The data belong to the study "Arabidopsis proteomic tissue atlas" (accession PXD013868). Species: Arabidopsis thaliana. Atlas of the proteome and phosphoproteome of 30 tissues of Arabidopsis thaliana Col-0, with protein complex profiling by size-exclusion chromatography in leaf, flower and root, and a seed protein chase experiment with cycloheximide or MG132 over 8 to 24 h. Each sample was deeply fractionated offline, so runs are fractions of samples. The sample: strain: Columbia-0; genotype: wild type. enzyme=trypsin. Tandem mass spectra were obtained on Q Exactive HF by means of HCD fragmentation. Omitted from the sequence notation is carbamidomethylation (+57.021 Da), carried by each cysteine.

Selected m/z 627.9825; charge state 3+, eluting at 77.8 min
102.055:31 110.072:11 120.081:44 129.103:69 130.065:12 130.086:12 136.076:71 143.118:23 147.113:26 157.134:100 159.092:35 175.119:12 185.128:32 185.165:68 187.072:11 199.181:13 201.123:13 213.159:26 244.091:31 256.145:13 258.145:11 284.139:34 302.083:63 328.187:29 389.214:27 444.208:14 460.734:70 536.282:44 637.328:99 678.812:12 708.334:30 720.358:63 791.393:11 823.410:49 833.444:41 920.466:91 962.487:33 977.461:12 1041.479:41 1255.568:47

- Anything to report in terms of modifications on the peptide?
  No modifications to list.

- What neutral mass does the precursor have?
  1880.926 Da. Working: subtract the proton mass 1.00728 from the m/z, then multiply by 3.

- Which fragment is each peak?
  imm E	102.06
imm F	120.08
y1-18	129.10
y1-17	130.09
imm Y	136.08
y1	147.11
imm W	159.09
int PW-28	256.15
y2-17	258.15
int PW	284.14
y3	389.21
y7^2	460.73
y4	536.28
y5	637.33
b6	720.36
y6	823.41
b7	833.44
y7	920.47
b8	962.49

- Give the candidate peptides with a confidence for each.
  #1 LKEEYGIEPWTFNQK | 99%

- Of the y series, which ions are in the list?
  y1, y3, y4, y5, y6 and y7.

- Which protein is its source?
  Lysine-specific demethylase JMJ25 (JMJ25, Q9SSE9), residues 801 to 815; number of other genes with the same peptide: 3.

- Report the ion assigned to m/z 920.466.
  The peak at m/z 920.466 is assigned to y7, which represents the last 7 residues (PWTFNQK), charge 1+.

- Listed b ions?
  b6, b7 and b8.